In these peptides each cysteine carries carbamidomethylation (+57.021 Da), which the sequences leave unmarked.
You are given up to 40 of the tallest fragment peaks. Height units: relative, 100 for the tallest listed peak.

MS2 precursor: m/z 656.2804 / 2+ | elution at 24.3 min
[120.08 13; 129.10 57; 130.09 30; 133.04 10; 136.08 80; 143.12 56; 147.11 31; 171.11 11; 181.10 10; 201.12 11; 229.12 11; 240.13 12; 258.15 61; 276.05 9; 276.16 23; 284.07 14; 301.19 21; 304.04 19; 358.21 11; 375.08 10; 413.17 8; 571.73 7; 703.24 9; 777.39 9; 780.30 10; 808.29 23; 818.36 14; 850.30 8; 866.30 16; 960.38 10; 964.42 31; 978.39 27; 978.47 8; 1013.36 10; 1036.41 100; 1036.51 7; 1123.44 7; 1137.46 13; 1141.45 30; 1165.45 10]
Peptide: GLYCYELDEK, carrying a sodium ion in place of a proton (+21.982 Da) at an undetermined site 90%
What each peak is:
ion	m/z
y1 +K	147.11
y2 +E	276.16
y3 +D(na)	413.17
y6 +YEL	818.36
y7 +C	978.39
y8 +Y	1141.45
b2 +GL	171.11
b8	1036.41
b9 +E	1165.45
y1-H2O	129.10
y1-NH3	130.09
y2-H2O	258.15
y7-H2O	960.38
y8-H2O	1123.44
a2	143.12
a9	1137.46
Imm-C(cam)	133.04
Imm-Y	136.08

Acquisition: The proteins had been digested by trypsin. Measurements were performed with Q Exactive as the instrument.